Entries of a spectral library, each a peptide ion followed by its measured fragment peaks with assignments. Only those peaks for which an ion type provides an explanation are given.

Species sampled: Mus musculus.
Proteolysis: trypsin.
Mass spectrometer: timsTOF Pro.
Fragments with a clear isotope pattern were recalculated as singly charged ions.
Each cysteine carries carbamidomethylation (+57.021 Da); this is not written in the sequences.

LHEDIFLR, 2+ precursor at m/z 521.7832
223.152(29) [a2],
239.113(13) [int(HE-CO)],
251.149(99) [b2],
267.109(14) [int(HE)],
358.157(41) [int(EDI)],
364.124(16) [int(HED-H2O)],
380.189(14) [b3],
382.131(43) [int(HED)],
418.243(55) [y3-NH3],
435.270(62) [y3],
548.352(286) [y4],
663.379(323) [y5],
755.369(18) [b6],
775.390(19) [y6-NH3],
792.421(999) [y6],
929.479(415) [y7]
Chance of being right: 0.99

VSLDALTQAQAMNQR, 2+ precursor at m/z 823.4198
387.185(420) [int(SLDA)],
397.204(172) [b4-H2O],
548.259(333) [y4],
619.293(506) [y5],
747.355(370) [y6],
818.391(883) [y7],
946.457(999) [y8],
1047.497(939) [y9],
1160.586(304) [y10]
Chance of being right: 0.99